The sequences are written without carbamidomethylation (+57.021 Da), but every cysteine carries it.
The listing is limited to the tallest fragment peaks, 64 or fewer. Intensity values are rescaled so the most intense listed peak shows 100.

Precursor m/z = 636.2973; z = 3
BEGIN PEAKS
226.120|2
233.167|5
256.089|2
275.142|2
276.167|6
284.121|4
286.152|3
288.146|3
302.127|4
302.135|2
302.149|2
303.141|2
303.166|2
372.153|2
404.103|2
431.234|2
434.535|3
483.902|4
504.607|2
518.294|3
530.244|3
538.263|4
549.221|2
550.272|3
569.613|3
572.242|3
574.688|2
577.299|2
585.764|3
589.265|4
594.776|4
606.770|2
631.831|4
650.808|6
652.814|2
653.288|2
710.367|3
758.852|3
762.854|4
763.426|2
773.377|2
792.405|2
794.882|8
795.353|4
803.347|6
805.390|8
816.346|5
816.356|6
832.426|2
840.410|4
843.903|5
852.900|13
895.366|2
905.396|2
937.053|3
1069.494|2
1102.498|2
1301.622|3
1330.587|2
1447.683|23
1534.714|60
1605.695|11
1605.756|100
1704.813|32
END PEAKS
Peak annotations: 276.17 (y2); 284.12 (b3-H2O); 302.14 (b3); 530.24 (y8^2+); 538.26 (y4); 585.76 (y9-NH3^2+); 589.27 (b6-H2O); 650.81 (y10^2+); 653.29 (y5); 758.85 (b13^2+); 816.36 (y6); 843.90 (y14-H2O^2+); 1447.68 (y11); 1534.71 (y12); 1605.76 (y13); 1704.81 (y14)
Proposed peptide: DSVASFLQDKYDFDTR
Match confidence: 99%
Elemental formula: C84H123N21O30
Precursor mass error: -2.3 ppm
Intensity explained: 61%
Bonds covered: 11 of 15
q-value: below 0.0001
Protein match: Acyl-CoA dehydrogenase, short-chain specific (CCNA_01369, A0A0H3C7X5)
Taxon: Caulobacter vibrioides
Residues whose order the peaks leave open: D1-S2, L7-Q8, D9-K10, T15-R16

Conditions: The origin of the sample is Caulobacter vibrioides NA1000. Experimental condition: strain: NA1000; medium: PYE. Cleavage enzyme: trypsin. Data acquired on timsTOF Pro.